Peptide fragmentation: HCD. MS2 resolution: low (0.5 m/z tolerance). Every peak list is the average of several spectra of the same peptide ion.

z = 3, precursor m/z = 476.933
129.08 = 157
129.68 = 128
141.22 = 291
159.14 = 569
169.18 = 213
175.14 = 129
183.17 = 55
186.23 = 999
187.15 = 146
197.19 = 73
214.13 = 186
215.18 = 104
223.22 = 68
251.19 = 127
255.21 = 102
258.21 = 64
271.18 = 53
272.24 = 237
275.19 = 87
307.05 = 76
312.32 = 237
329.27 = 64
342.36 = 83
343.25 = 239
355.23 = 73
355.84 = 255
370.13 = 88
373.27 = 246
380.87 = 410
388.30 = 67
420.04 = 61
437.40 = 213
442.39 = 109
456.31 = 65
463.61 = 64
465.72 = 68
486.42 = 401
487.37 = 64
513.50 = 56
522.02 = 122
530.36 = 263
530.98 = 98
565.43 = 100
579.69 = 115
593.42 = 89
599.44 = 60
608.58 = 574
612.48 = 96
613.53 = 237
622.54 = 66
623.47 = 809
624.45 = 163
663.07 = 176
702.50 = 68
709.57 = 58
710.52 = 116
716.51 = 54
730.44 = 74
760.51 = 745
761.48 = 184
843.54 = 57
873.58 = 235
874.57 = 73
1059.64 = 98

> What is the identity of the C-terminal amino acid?
It is arginine (R).

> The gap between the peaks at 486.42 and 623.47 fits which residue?
Taking the difference yields 137.05, in agreement with histidine (H), residue mass 137.06.

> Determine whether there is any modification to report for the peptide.
No modification to report.

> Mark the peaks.
y1 +R 175.14
y2 +P 272.24
y3 +T 373.27
y4 +I 486.42
y5 +H 623.47
y5(2+) 312.32
y6 +H 760.51
y6(2+) 380.87
y7 +L 873.58
y7(2+) 437.40
y8 +W 1059.64
y8(2+) 530.36
y10(2+) +GV 608.58
b2 +NV 214.13
b3 +G 271.18
b4 +V 370.13
y2-17 255.21
y3-18 355.23
y10-18(2+) 599.44
b2-17 197.19
a2 186.23
b10(2+) or y9(2+) 579.69
imm. W 159.14
y4 iso1 487.37
y5 iso1 624.45
y6 iso1 761.48
y7 iso1 874.57

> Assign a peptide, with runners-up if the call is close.
NVGVWLHHITPR
Confidence in the match: almost certain

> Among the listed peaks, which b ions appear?
b2, b3 and b4.

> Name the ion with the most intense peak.
mz=186.23; ion=a2; description=the first 2 residues (NV), charge 1+, minus CO

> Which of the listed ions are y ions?
y1, y2, y3, y4, y5, y6, y7, y8 and y10.